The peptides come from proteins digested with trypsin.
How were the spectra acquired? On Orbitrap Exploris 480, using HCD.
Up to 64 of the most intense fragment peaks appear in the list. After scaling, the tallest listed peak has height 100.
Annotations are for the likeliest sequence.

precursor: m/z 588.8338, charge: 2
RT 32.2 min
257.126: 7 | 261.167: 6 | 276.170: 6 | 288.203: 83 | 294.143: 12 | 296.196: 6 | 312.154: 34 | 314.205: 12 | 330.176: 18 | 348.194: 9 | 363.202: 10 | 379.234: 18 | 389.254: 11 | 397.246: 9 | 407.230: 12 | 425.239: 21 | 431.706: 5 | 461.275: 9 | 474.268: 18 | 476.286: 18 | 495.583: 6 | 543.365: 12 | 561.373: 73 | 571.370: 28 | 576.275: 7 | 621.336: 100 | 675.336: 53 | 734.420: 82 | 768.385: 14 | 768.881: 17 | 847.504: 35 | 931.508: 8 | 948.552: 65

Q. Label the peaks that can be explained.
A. 288.203 y(2), 312.154 b(3)-18, 425.239 b(4)-18, 474.268 y(4), 621.336 y(5), 734.420 y(6), 847.504 y(7), 948.552 y(8)

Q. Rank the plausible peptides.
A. EVTLLFADIR
Estimated probability: 99%

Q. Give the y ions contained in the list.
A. y2, y4, y5, y6, y7 and y8.

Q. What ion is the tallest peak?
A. m/z 621.336 is labelled y(5), which refers to the last 5 residues (FADIR), charge 1+.